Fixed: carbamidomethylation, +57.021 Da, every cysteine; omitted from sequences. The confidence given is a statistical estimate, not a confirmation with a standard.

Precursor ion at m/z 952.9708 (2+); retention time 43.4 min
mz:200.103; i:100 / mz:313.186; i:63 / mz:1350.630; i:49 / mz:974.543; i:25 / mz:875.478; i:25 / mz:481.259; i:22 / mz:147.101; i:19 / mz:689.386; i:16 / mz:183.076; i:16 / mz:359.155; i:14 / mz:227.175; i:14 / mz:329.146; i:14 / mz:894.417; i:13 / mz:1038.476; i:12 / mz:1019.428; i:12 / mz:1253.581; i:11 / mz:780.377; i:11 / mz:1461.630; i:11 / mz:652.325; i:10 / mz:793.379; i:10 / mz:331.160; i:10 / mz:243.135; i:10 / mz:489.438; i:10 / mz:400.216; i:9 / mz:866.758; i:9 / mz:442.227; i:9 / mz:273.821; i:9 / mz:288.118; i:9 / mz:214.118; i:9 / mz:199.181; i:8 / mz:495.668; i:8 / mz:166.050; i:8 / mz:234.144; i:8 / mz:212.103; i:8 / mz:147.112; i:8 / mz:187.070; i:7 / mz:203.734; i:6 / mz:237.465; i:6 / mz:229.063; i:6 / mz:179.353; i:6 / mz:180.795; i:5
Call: AQLLEPTGGSGGGGAGFDVSK
Reliability: very high
Modified residues: none | Elemental formula: C81H129N23O30 | Monoisotopic mass: 1903.9276 Da | Mass error: -0.3 ppm | Matched intensity: 53% | Observed mass: 1903.927 Da
Assignments: 200.103 = b2; 313.186 = b3; 1350.630 = y16; 183.076 = b2-NH3; 227.175 = internal LL; 894.417 = y10; 1038.476 = y12; 1253.581 = y15; 780.377 = y8; 652.325 = y6; 243.135 = internal LE; 199.181 = internal LL-CO; 234.144 = y2; 147.112 = y1

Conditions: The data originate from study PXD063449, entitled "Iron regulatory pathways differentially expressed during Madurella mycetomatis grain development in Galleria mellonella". The material is from Madurella mycetomatis. Mycelia grown 7 days in iron-deplete medium, ground in liquid nitrogen, SDS lysis, FASP tryptic digest; 250 ng peptides on Dionex RSLCnano with Q Exactive, 2 h 13 min gradient, Top15 DDA; Proteome Discoverer search. Sample conditions: strain: MM55; material: mycelia; treatment: iron limitation; time: 7 days; medium: iron-deplete yeast nitrogen base with glucose and glutamine, pH 6.5; extract: SDS lysate, FASP tryptic digest. Digest: trypsin. Run on Q Exactive, fragmented with HCD.